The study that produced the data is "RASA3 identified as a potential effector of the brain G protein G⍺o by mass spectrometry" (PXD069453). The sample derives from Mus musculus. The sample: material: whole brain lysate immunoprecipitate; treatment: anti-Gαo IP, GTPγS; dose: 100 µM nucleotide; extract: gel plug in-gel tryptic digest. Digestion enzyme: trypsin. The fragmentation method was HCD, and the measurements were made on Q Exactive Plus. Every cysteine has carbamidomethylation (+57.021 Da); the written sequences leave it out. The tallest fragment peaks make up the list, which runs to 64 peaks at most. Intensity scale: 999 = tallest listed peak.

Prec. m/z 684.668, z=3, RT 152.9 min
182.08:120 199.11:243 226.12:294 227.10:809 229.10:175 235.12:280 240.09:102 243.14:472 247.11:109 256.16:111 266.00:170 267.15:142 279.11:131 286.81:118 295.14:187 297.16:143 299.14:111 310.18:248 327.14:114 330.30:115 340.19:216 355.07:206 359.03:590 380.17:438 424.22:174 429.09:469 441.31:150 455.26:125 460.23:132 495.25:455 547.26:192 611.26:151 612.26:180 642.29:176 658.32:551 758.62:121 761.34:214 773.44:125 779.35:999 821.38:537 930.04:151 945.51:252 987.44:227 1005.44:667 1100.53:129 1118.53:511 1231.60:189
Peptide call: HPYFYAPELLYYANKY
Probability: 99%
Not ruled out: nothing close
Chemical formula: C103H134N20O25
Calculated monoisotopic mass: 2050.9829 Da
Share of listed intensity explained: 61%
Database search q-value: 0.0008
Protein match: Albumin (ALB, P02769)
Organism: Bos taurus
Precursor neutral mass: 2050.982 Da
Specificity: one end was not made by the enzyme
Stretches of unproven order: H1-P2, Y3-A6, P7-E8
Assignments:
ion	m/z
b6	779.35
internal PE	227.10
b8	1005.44
y5	658.32
y6	821.38
b9	1118.53
internal NK	243.14
y4	495.25
b3-H2O	380.17
b2	235.12
y2	310.18
internal PE-CO	199.11
b8-H2O	987.44
internal PEL	340.19
b6-H2O	761.34
b10	1231.60
internal PYFYA	642.29
y3	424.22
b9-H2O	1100.53
y1	182.08